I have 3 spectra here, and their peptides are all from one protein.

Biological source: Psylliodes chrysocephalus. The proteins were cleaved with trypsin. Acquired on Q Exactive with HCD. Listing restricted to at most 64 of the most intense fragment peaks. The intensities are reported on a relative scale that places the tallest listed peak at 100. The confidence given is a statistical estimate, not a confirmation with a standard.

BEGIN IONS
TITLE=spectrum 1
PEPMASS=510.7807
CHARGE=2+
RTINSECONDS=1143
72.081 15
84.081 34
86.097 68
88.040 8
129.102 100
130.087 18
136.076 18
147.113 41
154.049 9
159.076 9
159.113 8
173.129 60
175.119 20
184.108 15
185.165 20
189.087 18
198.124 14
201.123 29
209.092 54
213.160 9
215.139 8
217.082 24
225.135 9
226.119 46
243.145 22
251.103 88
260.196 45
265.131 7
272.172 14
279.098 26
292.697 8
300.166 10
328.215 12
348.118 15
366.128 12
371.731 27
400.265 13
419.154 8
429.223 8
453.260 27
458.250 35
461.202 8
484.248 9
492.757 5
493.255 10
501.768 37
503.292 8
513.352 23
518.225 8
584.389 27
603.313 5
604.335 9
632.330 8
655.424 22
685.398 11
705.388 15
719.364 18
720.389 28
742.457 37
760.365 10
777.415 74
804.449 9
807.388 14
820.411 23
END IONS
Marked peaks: 251.10: a2, 86.10: imm L/I, 501.77: prec-H2O^2, 742.46: y7, 84.08: imm K-NH3, 371.73: y7^2, 584.39: y5, 453.26: y8^2, 279.10: b2, 513.35: y4, 655.42: y6, 175.12: y1, 136.08: imm Y, 348.12: b3-H2O, 272.17: y2, 400.27: y3, 366.13: b3, 328.22: y6^2, 88.04: a1, 292.70: y5^2, 419.15: b4-H2O
Putative peptide: DYSAALKPR (0.90)

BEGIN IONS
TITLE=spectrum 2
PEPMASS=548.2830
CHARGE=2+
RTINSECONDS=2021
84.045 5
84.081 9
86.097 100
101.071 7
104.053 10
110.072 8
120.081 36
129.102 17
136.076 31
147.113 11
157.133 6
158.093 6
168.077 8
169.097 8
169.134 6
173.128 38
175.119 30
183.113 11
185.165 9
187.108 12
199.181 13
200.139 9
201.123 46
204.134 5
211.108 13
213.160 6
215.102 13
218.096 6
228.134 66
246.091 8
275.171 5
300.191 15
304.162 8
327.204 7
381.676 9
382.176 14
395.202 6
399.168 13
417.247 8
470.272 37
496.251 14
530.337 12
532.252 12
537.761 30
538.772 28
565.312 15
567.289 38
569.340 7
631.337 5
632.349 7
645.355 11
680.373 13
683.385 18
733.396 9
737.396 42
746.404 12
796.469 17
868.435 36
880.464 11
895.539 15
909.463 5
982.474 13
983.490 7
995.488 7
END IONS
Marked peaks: 86.10: imm L/I, 228.13: b2, 737.40: y7, 567.29: y5, 868.44: y8, 136.08: imm Y, 175.12: y1, 496.25: y4, 211.11: b2-NH3, 982.47: y9, 399.17: b4-NH3, 680.37: y6, 104.05: imm M, 200.14: a2, 246.09: NM internal, 158.09: y1-NH3, 395.20: y3, 218.10: NM-CO internal
Putative peptide: INMGLATYGR (0.99)

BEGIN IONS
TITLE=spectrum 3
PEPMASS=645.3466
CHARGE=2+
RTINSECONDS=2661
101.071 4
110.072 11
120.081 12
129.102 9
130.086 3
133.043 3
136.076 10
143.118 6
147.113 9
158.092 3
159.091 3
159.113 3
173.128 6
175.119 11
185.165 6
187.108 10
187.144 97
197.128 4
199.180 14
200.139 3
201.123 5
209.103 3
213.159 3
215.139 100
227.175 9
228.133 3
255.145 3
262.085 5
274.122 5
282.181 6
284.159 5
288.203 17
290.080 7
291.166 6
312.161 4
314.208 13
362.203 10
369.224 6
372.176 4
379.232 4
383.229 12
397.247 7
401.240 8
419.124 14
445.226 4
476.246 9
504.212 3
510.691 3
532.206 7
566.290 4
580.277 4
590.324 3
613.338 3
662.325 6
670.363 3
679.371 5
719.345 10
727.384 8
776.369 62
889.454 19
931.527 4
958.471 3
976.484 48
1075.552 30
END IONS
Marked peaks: 215.14: b2, 187.14: a2, 776.37: y8, 976.48: y10, 1075.55: y11, 889.45: y9, 314.21: b3, 383.23: b4-H2O, 719.35: y7, 187.11: VS internal, 362.20: y4, 476.25: y5, 129.10: y1-H2O, 147.11: y1, 401.24: b4, 291.17: y3, 185.17: LV-CO internal, 662.33: y6, 173.13: SL-CO internal, 201.12: SL internal, 445.23: y9^2, 197.13: b2-H2O, 159.11: VS-CO internal, 958.47: y10-H2O, 130.09: y1-NH3, 213.16: LV internal, 159.09: imm W, 228.13: LGG internal
Putative peptide: TLVSLGGWNAGSK (0.99)

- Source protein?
  chitinase (PSYICH_LOCUS11737, A0A9P0CX17).

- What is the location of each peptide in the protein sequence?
  TLVSLGGWNAGSK (105-117), DYSAALKPR (175-183), INMGLATYGR (269-278).

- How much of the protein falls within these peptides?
  8% of the sequence (32 out of 404 residues).